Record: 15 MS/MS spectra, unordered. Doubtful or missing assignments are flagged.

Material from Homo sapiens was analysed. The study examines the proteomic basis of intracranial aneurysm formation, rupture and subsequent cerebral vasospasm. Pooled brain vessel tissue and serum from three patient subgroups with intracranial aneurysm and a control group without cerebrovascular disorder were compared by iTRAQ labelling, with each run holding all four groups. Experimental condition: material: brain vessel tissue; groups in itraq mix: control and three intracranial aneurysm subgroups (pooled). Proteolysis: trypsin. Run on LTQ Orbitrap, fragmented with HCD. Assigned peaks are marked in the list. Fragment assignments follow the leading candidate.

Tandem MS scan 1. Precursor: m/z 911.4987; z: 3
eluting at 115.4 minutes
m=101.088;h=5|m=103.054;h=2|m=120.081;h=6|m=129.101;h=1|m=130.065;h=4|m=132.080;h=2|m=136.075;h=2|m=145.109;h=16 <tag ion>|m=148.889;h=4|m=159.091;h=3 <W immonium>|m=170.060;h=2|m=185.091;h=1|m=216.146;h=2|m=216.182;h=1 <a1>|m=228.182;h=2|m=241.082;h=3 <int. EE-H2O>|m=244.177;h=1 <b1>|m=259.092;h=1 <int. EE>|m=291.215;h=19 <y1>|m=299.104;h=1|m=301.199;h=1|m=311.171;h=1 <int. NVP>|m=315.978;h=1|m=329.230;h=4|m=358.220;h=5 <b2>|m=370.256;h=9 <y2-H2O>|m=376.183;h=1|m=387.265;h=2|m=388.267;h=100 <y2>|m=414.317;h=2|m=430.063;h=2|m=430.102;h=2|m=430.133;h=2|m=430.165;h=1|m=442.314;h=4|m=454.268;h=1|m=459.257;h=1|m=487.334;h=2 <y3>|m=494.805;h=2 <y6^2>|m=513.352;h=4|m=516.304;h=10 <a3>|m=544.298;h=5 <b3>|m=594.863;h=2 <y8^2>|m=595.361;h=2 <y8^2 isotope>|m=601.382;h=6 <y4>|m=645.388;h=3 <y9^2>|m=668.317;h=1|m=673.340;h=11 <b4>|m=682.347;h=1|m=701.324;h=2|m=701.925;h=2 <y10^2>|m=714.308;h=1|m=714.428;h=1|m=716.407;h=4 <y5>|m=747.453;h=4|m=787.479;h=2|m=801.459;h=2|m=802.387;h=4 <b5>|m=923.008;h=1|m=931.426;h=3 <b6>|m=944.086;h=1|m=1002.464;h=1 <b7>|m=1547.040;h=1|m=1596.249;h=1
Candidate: (+144.10)-VNWEEEAASGLLTSLK(+144.10)DNVPK(+144.10)
ID confidence: 0.99
Competing matches: -
Formula: C113[13C]9H198N29[15N]3O38; Theoretical neutral mass: 2731.4758 Da

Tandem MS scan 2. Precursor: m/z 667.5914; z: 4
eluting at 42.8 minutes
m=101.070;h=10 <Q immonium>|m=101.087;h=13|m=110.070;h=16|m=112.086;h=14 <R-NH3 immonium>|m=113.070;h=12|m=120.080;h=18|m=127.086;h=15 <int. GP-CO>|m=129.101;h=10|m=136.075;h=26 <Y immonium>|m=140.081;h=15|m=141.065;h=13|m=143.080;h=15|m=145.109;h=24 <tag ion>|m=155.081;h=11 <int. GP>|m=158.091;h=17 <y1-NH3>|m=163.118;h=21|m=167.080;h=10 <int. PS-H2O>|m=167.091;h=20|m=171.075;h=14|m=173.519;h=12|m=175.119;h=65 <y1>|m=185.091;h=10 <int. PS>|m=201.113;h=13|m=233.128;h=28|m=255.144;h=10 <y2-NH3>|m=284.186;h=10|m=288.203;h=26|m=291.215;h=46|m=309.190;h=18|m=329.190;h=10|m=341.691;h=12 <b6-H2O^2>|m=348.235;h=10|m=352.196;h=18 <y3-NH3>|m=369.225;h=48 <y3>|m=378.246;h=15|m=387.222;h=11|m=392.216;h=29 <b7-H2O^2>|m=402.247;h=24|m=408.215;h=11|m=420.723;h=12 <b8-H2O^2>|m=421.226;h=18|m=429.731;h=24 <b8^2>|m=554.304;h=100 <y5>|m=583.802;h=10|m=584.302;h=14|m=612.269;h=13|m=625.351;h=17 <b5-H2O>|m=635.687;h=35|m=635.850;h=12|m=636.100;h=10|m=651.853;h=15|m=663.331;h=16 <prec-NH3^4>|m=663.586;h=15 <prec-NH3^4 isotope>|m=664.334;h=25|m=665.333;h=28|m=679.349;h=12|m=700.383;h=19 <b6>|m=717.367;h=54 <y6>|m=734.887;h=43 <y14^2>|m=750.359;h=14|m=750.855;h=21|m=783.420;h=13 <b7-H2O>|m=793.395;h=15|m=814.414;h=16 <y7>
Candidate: (+144.10)-RPSGTGTGPEDGRPSLGSPYGQPPR
ID confidence: 0.90
Competing matches: -
Formula: C110[13C]3H179N36[15N]O38; Theoretical neutral mass: 2666.3283 Da

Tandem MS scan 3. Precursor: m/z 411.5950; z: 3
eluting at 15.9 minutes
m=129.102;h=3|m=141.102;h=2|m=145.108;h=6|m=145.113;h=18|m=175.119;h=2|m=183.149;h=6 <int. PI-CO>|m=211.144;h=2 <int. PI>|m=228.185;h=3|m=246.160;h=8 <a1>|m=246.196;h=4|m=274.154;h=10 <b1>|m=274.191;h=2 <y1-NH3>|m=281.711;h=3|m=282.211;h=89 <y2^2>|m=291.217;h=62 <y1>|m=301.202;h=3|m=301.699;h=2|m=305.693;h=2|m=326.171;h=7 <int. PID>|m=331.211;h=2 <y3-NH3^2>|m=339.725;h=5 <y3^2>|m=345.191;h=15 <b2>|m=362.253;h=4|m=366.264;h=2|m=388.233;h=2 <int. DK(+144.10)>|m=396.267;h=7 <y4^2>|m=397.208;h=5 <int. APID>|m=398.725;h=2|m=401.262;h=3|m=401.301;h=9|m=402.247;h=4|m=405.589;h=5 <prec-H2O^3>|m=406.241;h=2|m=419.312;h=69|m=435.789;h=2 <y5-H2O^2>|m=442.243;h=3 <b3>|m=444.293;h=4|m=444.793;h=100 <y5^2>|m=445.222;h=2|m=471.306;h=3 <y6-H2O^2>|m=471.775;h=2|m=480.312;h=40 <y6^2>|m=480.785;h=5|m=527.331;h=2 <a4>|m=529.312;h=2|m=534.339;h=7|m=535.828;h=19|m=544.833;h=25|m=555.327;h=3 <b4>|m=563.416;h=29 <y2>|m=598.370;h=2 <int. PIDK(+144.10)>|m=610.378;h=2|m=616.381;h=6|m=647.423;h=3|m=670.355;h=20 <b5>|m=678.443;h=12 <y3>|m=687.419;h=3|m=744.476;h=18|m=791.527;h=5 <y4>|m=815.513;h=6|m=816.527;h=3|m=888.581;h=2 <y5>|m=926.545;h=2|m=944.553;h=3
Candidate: (+144.10)-EAPIDK(+144.10)K(+144.10)
ID confidence: 0.90
Competing matches: -
Formula: C47[13C]9H97N12[15N]3O15; Theoretical neutral mass: 1231.7502 Da

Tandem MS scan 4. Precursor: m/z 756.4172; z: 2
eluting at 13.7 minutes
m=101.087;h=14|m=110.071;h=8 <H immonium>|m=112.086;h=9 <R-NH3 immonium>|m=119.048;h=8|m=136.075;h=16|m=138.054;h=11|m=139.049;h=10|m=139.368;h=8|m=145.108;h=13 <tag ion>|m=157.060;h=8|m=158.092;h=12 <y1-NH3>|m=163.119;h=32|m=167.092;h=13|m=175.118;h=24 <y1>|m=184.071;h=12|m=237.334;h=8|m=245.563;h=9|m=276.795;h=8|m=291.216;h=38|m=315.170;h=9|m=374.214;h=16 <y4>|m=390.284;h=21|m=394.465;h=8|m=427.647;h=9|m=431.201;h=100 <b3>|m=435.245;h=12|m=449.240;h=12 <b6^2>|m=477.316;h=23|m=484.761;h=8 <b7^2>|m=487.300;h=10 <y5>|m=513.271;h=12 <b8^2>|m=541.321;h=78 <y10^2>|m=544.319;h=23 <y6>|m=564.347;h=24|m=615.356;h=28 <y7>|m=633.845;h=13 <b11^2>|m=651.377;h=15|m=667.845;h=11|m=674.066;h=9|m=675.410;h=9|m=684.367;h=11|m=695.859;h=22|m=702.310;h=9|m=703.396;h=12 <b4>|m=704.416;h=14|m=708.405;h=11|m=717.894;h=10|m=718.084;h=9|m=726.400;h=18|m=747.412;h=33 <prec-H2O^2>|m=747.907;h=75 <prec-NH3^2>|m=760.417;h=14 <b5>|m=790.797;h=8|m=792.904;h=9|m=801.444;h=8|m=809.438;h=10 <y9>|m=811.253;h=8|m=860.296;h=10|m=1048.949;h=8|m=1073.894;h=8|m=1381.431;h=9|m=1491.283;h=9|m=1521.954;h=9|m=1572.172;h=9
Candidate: (+144.10)-NGDK(+144.10)GHAGLAGAR
ID confidence: 0.99
Competing matches: -
Formula: C57[13C]6H106N22[15N]2O19; Theoretical neutral mass: 1510.8208 Da

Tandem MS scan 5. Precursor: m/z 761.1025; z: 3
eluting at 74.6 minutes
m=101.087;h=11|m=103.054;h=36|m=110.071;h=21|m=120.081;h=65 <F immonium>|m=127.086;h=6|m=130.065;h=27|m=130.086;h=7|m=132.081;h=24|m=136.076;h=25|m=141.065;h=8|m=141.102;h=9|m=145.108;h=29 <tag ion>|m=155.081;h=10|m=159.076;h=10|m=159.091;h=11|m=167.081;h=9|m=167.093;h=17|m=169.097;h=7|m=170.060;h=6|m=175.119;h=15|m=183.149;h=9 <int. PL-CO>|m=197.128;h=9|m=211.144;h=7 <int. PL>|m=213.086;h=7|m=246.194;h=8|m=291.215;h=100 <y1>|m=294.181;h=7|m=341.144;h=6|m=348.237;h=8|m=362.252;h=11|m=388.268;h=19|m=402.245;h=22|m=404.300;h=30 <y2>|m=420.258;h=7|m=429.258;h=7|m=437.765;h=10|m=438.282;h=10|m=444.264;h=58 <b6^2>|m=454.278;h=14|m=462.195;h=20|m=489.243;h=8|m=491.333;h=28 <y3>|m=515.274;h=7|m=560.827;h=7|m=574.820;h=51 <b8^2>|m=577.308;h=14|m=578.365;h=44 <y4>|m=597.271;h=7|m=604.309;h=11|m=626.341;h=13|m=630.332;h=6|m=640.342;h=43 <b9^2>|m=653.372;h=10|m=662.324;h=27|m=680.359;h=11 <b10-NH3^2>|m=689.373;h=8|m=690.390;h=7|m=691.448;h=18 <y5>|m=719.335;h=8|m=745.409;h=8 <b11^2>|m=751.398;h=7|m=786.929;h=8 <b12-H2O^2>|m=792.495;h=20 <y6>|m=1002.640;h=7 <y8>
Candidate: (+144.10)-LQGGK(+144.10)DFNMPLTISSLK(+144.10)
ID confidence: 0.99
Competing matches: -
Formula: C94[13C]9H173N24[15N]3O28S; Theoretical neutral mass: 2280.2877 Da

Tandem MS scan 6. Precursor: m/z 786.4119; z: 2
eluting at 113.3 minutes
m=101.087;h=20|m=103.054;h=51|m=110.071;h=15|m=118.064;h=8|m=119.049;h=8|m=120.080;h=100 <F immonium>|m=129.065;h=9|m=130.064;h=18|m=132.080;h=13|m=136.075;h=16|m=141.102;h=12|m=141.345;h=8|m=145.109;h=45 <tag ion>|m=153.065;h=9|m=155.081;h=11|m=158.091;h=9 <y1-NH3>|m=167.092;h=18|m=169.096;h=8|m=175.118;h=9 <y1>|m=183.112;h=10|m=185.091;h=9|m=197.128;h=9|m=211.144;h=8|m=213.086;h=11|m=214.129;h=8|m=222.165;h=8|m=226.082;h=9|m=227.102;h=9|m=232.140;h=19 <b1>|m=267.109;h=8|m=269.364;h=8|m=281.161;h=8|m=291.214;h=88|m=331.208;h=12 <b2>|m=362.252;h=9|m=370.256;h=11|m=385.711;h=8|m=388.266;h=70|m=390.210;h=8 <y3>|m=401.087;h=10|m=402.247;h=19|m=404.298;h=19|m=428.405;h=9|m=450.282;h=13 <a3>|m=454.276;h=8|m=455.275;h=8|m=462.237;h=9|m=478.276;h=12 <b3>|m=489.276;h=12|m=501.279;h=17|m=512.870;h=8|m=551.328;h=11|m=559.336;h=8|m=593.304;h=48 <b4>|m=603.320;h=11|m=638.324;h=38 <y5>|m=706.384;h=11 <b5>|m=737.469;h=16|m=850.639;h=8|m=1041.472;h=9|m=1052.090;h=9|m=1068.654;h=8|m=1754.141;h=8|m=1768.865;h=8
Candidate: (+144.10)-SVFDLIDTFQSR
ID confidence: 0.99
Competing matches: -
Formula: C68[13C]3H110N17[15N]O22; Theoretical neutral mass: 1570.8113 Da

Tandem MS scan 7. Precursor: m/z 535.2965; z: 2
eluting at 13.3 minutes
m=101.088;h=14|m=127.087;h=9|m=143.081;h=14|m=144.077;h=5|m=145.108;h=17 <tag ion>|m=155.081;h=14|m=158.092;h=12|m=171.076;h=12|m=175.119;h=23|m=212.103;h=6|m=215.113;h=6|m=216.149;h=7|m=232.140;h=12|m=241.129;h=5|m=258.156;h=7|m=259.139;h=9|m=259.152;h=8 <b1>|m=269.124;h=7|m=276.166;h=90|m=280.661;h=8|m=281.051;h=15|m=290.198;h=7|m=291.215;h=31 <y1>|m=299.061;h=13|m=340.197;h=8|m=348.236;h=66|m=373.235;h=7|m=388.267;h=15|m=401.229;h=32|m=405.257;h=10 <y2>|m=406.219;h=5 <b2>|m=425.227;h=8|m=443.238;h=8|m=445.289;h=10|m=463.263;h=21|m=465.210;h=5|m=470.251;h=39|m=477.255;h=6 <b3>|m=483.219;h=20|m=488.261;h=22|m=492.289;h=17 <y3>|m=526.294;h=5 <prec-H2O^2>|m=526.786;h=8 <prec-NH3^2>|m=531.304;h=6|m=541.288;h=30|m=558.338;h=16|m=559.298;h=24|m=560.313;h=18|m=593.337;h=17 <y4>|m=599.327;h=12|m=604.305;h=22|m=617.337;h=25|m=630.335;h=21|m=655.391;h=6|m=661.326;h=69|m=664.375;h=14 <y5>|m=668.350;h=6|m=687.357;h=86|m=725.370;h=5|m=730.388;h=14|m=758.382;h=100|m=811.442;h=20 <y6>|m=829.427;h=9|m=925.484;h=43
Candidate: (+144.10)-NFATSNK(+144.10)
ID confidence: 0.90
Competing matches: -
Formula: C41[13C]6H76N12[15N]2O14; Theoretical neutral mass: 1068.5807 Da

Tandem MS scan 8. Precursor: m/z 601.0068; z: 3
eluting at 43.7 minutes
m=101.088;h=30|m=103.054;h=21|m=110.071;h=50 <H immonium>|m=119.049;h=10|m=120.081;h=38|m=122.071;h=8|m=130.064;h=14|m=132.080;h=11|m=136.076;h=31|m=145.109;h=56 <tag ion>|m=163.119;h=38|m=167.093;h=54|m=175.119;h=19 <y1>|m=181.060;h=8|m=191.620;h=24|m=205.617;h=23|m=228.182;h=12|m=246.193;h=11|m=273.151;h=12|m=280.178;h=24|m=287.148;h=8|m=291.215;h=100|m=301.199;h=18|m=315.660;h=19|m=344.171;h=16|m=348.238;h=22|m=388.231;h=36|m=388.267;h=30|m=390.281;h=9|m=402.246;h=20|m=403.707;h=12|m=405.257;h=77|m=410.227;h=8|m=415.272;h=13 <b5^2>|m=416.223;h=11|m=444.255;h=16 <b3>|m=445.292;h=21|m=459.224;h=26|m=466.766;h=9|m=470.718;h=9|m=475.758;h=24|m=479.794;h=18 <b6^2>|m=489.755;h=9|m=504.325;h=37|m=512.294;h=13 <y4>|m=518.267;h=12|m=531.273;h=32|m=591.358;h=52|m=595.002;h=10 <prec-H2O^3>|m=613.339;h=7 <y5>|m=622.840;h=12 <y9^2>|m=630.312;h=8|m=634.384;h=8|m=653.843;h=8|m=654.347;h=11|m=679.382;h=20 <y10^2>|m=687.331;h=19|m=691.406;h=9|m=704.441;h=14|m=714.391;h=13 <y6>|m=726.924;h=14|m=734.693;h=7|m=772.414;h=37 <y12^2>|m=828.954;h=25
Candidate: (+144.10)-IGEIK(+144.10)EETTSHLR
ID confidence: 0.99
Competing matches: -
Formula: C72[13C]6H133N21[15N]2O25; Theoretical neutral mass: 1799.9985 Da

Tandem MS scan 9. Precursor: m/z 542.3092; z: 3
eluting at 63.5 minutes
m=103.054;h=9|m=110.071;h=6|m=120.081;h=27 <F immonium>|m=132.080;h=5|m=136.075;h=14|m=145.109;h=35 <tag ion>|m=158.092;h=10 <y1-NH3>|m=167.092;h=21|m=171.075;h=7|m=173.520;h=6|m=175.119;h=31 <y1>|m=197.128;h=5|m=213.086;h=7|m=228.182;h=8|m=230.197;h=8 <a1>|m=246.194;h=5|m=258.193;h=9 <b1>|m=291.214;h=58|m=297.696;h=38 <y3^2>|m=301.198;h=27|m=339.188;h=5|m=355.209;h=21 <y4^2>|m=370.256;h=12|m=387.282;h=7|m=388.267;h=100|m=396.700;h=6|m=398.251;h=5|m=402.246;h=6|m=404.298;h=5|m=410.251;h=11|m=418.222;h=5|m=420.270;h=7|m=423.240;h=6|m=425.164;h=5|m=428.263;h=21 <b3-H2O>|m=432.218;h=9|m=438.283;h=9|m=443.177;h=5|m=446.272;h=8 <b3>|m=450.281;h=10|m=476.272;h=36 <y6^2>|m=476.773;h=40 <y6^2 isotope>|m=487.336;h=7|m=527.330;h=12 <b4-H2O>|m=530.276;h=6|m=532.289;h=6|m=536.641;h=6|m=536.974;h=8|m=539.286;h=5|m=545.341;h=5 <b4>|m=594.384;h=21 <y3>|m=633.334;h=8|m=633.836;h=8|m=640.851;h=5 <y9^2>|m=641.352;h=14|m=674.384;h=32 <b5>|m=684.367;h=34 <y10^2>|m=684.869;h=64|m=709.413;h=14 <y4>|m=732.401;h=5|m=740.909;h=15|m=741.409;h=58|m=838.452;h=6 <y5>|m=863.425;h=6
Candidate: (+144.10)-ISTVELEDFK(+144.10)R
ID confidence: 0.99
Competing matches: -
Formula: C67[13C]6H121N17[15N]2O22; Theoretical neutral mass: 1623.9076 Da

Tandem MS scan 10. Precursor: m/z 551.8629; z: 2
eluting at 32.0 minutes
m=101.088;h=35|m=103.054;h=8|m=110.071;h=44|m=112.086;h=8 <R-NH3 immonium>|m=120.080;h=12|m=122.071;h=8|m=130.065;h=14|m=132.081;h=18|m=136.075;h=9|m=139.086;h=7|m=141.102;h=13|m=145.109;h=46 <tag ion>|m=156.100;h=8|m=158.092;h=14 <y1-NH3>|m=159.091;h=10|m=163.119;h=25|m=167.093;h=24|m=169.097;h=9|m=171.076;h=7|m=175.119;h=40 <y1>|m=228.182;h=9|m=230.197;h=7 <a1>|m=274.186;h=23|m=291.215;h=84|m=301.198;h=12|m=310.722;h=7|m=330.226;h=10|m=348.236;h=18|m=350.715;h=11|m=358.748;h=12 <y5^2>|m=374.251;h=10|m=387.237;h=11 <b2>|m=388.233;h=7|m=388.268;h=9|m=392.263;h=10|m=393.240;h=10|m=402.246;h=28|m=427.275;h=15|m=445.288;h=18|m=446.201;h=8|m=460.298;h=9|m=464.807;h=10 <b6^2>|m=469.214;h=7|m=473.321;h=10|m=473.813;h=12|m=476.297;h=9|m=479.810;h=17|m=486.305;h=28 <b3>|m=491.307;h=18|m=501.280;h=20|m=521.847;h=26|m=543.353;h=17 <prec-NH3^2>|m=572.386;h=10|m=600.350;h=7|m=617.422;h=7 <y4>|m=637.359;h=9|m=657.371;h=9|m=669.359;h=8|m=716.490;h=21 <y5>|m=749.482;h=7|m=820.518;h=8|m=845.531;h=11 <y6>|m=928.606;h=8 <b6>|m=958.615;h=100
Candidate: (+144.10)-LEVIK(+144.10)GR
ID confidence: 0.40
Competing matches: (+144.10)-LVEGLK(+144.10)R - 0.40; (+144.10)-LEK(+144.10)VAVR - 0.10
Another sequence also explains some of the peaks.

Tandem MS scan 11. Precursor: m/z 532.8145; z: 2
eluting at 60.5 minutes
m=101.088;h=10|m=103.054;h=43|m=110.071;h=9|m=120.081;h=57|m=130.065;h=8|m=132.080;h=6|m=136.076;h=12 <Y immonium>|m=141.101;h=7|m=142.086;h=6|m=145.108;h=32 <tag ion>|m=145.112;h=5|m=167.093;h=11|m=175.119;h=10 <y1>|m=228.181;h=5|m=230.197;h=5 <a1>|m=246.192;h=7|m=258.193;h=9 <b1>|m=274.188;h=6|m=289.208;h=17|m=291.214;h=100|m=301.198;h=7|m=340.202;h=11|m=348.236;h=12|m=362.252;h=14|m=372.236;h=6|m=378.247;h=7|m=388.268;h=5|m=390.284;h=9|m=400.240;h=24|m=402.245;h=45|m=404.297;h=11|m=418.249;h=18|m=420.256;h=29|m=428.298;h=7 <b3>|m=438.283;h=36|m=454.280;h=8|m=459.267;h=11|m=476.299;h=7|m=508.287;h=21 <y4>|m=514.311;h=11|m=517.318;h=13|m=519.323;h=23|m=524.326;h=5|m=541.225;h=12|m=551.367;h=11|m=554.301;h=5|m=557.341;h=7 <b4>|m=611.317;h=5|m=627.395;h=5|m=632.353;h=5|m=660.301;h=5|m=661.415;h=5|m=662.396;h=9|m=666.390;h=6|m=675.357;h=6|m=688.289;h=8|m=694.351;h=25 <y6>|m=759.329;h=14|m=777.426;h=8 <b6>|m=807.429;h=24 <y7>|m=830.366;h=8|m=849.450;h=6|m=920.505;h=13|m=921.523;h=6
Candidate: (+144.10)-LIGEYGLR
ID confidence: 0.90
Competing matches: -
Formula: C46[13C]3H81N12[15N]O13; Theoretical neutral mass: 1063.6148 Da

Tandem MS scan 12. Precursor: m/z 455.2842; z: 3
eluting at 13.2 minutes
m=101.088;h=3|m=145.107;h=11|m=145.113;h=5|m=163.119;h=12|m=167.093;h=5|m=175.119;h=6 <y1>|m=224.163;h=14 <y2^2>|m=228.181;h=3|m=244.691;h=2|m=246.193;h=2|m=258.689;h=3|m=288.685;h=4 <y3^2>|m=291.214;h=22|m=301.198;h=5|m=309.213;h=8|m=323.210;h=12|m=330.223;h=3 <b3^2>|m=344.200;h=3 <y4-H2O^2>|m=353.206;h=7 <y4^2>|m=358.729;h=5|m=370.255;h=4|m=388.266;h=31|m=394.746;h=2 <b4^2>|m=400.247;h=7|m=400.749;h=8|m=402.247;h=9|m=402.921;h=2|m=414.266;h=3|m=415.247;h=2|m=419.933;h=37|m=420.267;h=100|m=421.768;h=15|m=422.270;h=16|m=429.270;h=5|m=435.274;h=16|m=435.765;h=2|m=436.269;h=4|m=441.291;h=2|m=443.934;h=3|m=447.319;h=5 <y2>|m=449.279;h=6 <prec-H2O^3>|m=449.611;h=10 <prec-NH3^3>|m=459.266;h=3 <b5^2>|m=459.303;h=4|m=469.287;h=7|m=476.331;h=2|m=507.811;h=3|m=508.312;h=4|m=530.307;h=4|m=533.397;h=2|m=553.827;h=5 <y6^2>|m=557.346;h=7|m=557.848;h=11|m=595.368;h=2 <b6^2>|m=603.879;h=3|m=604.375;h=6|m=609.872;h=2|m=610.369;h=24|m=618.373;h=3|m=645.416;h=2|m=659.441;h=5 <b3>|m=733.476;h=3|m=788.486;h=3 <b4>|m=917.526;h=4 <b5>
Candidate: (+144.10)-IK(+144.10)EEEK(+144.10)R
ID confidence: 0.95
Competing matches: -
Formula: C51[13C]9H106N15[15N]3O17; Theoretical neutral mass: 1362.8196 Da

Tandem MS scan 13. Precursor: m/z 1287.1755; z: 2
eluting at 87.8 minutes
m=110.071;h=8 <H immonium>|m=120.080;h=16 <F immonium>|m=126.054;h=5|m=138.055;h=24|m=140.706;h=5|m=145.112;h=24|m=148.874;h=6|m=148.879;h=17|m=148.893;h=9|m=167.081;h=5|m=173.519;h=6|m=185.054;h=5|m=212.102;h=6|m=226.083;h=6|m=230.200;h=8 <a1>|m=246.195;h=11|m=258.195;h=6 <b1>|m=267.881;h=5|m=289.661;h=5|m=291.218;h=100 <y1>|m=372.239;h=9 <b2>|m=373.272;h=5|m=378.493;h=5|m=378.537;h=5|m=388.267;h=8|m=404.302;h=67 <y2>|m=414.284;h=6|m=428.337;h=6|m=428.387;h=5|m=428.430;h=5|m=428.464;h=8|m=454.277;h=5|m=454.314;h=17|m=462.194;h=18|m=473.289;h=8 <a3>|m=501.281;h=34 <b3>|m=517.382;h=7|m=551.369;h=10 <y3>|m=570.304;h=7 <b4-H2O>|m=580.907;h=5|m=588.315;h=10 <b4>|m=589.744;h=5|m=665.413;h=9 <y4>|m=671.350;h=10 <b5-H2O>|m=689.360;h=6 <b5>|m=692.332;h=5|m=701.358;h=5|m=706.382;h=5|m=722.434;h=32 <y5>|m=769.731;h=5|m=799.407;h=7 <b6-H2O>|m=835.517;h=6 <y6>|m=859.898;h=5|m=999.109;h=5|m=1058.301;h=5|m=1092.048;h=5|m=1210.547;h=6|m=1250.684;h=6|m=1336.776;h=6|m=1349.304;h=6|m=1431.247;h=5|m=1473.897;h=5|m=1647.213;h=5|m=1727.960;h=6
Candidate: (+144.10)-INESTQNWHQLENIGNFIK(+144.10)
ID confidence: 0.99
Competing matches: -
Formula: C109[13C]6H177N31[15N]2O34; Theoretical neutral mass: 2572.3278 Da

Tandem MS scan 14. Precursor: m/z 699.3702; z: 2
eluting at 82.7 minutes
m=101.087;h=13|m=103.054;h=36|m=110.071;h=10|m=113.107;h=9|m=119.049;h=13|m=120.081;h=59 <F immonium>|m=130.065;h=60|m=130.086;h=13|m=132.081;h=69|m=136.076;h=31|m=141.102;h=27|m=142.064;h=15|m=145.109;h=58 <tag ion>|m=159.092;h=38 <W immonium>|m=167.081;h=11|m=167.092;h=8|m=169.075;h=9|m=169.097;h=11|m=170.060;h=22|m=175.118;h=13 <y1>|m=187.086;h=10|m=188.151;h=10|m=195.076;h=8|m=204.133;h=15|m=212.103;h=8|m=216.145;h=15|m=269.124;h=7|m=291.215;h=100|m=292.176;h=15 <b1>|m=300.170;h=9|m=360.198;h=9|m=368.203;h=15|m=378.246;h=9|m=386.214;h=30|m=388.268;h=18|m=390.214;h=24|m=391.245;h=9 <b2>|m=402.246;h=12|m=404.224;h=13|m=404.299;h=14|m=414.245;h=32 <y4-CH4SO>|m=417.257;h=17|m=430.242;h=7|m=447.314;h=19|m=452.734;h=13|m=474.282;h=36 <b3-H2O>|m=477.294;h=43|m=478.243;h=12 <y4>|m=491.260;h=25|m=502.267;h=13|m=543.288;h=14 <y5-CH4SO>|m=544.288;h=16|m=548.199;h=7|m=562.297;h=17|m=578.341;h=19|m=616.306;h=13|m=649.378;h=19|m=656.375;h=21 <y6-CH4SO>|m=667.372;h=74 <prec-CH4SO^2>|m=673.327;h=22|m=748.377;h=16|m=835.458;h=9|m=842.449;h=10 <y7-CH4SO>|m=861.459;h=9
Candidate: (+144.10)-FVTWIEGVM(+15.99)R
ID confidence: 0.90
Competing matches: -
Formula: C62[13C]3H100N15[15N]O16S; Theoretical neutral mass: 1396.7295 Da

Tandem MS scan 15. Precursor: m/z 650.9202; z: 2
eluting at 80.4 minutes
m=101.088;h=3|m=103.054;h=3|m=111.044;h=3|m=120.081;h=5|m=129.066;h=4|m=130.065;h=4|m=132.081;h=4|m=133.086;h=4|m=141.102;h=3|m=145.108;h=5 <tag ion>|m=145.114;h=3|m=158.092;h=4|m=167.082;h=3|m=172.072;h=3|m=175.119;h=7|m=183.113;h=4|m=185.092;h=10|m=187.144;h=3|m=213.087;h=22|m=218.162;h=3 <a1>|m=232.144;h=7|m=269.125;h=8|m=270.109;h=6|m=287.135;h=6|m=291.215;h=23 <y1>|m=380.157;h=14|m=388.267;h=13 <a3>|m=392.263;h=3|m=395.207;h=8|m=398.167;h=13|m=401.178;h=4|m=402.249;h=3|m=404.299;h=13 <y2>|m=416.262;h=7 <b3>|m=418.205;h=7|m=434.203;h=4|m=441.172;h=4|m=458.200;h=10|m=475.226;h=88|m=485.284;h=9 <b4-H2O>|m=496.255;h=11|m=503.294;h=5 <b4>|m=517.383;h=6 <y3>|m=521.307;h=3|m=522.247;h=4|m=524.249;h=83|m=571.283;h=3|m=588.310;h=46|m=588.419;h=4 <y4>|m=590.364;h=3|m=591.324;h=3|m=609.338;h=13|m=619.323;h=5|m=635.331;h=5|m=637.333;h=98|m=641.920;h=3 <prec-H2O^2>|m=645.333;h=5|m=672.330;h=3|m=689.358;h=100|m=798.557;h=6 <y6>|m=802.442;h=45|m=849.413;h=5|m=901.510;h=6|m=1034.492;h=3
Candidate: (+144.10)-TGISPLALIK(+144.10)
ID confidence: 0.90
Competing matches: -
Formula: C55[13C]6H109N13[15N]2O15; Theoretical neutral mass: 1299.8370 Da